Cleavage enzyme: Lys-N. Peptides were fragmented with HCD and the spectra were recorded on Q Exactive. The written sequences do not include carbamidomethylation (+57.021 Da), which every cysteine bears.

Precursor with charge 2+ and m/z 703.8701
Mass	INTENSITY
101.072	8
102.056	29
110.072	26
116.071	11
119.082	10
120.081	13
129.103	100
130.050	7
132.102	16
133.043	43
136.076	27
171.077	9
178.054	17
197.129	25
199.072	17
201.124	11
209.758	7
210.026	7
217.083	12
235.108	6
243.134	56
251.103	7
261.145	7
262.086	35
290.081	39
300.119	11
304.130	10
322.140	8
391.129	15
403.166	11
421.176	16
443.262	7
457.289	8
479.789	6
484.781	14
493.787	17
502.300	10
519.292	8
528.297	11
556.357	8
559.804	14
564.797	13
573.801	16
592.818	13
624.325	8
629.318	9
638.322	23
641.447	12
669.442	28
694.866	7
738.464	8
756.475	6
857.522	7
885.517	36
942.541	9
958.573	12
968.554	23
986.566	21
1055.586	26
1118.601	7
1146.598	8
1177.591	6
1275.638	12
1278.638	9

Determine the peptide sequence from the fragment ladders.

The precursor, m/z 703.8701 with charge state 2+, has neutral mass 1405.726 Da.

y ladder as read from the C-terminus, with water plus a proton (19.018) as the base:
y1 132.102: +113.084 = L/I
y2 261.145: +129.043 = E
y3 421.176: +160.031 = C(+57.02)
y(n) 1177.591: +756.415 = an unresolved gap
y(n) 1278.638: +101.047 = T
The whole peptide (MH+) lies 128.09 above the last y ion, matching K

b ions: N-terminus first, starting mass one proton (1.007):
b(n) 457.289: +456.282 = an unresolved gap
b(n) 556.357: +99.068 = V
b(n) 669.442: +113.085 = L/I
b(n) 756.475: +87.033 = S
b(n) 885.517: +129.042 = E
b(n) 986.566: +101.049 = T
b(n) 1146.598: +160.032 = C(+57.02)
b(n) 1275.638: +129.040 = E
How far from the last b ion to MH+ minus water? 113.08 = L/I

Given the precursor mass, the b ion at 457.289 and the y ion at 1177.591 break bonds that are 227.14 apart: a gap consistent with A + R, or L/I + N, or Q + V

So far the sequence reads KT(227.14 Da)VLSETCEL, with masses in place of the unread parts. I and L are not distinguished.

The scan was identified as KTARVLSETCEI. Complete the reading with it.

227.14: AR, 227.138 by calculation
Whole peptide: calculated 1405.724 Da, measured 1405.726.

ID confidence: very high, 99%
Peak annotations: 102.056 is immonium E | 132.102 is y_1 | 133.043 is immonium C(cam) | 243.134 is y_2-H2O | 261.145 is y_2 | 391.129 is internal ETC | 403.166 is y_3-H2O | 421.176 is y_3 | 443.262 is b_8++ | 457.289 is b_4 | 484.781 is b_9-H2O++ | 493.787 is b_9++ | 556.357 is b_5 | 564.797 is b_10-H2O++ | 573.801 is b_10++ | 629.318 is b_11-H2O++ | 638.322 is b_11++ | 641.447 is a_6 | 669.442 is b_6 | 694.866 is parent-H2O++ | 738.464 is b_7-H2O | 756.475 is b_7 | 857.522 is a_8 | 885.517 is b_8 | 958.573 is a_9 | 968.554 is b_9-H2O | 986.566 is b_9 | 1118.601 is a_10 | 1146.598 is b_10 | 1177.591 is y_10 | 1275.638 is b_11 | 1278.638 is y_11